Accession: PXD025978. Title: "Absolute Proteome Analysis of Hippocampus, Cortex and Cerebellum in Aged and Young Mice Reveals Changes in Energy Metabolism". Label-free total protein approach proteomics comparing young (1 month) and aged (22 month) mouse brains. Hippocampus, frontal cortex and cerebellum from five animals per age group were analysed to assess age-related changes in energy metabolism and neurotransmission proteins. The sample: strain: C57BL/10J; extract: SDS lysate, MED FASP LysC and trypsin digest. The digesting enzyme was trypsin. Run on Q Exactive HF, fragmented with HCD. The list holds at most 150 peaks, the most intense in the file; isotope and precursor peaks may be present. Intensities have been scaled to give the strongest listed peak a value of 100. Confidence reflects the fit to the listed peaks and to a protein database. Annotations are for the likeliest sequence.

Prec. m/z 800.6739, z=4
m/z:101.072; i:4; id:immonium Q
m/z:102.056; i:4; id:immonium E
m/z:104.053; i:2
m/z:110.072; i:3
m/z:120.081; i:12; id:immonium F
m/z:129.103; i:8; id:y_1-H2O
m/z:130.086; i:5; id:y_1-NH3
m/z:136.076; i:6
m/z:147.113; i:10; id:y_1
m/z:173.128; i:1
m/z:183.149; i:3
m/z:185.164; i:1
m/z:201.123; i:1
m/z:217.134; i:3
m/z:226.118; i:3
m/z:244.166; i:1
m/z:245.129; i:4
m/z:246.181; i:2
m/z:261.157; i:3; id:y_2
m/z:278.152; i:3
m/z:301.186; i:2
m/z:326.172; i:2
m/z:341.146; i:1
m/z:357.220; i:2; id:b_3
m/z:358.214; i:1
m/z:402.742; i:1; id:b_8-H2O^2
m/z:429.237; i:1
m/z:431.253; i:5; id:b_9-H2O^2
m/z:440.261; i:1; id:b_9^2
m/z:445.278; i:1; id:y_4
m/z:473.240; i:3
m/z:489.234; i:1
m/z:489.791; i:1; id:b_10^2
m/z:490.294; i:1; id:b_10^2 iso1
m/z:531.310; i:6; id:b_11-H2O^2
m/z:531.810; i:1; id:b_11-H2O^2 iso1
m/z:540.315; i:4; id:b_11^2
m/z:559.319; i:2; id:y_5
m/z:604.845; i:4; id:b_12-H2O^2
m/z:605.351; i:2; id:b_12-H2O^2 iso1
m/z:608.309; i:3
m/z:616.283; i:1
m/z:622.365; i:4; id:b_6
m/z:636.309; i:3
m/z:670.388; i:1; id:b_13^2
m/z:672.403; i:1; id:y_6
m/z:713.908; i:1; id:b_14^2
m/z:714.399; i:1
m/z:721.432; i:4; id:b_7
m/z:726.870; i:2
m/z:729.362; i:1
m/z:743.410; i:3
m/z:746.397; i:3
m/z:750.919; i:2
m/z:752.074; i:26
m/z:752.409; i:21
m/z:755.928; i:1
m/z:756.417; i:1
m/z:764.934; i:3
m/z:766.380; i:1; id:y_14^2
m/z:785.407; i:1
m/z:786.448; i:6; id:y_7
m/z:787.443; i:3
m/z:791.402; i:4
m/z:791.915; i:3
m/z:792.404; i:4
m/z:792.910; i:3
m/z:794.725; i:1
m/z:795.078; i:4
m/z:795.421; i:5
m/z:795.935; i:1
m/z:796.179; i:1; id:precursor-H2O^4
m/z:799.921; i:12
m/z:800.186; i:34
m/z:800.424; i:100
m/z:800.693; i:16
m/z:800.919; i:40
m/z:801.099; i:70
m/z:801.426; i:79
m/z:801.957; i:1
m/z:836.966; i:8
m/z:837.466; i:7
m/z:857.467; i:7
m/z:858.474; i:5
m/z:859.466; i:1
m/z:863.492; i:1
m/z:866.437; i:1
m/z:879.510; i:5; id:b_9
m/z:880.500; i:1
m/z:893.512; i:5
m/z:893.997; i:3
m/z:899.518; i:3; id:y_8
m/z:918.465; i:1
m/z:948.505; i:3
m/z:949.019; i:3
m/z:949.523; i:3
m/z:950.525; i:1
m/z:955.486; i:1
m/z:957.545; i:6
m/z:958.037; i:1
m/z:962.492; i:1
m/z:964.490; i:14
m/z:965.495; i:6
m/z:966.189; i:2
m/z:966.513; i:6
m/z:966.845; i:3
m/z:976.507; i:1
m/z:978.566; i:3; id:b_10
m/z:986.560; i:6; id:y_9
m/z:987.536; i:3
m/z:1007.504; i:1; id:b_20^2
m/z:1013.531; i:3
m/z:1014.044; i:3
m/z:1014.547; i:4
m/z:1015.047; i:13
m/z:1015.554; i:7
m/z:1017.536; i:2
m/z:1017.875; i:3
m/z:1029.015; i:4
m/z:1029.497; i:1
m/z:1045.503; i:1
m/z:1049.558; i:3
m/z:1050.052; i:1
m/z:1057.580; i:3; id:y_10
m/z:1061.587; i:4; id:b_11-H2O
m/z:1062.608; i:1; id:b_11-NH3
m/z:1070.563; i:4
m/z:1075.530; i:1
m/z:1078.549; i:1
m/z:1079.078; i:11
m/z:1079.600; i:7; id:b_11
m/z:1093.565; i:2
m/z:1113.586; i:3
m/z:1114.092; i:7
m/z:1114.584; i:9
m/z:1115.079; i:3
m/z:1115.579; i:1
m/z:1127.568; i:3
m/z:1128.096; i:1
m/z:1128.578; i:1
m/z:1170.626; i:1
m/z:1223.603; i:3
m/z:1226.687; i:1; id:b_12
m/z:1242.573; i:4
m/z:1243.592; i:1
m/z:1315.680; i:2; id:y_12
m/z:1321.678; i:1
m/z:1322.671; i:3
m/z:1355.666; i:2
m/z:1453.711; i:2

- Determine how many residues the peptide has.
  31 residues.

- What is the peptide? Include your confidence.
  RTVPPAVTGVTFLSGGQSEEEASINLNAINK
How sure: almost certain

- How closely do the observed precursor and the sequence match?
  Referenced to the computed m/z of 800.6703, the error is +4.5 ppm.